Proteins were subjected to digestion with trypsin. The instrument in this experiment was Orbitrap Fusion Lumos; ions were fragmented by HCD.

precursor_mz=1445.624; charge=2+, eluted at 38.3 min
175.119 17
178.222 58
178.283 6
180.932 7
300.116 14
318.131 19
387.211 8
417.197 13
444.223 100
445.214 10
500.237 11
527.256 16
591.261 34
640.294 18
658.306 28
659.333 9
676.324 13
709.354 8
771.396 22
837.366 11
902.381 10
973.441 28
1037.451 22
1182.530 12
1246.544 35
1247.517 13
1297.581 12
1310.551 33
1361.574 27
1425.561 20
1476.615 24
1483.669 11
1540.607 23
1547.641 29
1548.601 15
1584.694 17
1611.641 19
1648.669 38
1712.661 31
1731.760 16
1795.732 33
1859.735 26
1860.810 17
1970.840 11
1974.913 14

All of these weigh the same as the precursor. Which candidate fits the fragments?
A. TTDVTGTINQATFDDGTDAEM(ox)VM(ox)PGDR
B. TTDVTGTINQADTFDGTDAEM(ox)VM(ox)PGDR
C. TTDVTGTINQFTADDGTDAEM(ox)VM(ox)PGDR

C - TTDVTGTINQFTADDGTDAEM(ox)VM(ox)PGDR. Match counts for b and y ions: 12 for A, 11 for B and 14 for C.

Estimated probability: 99%
Peak assignments:
175.12  y1
444.22  y4
591.26  y5
837.37  y7
1037.45  y9
1310.55  y12
1425.56  y13
1540.61  y14
1611.64  y15
1712.66  y16
1859.74  y17
318.13  b3
417.20  b4
676.32  b7
973.44  y9-64
1246.54  y12-64
1361.57  y13-64
1547.64  y15-64
300.12  b3-18
500.24  b5-18
658.31  b7-18
771.40  b8-18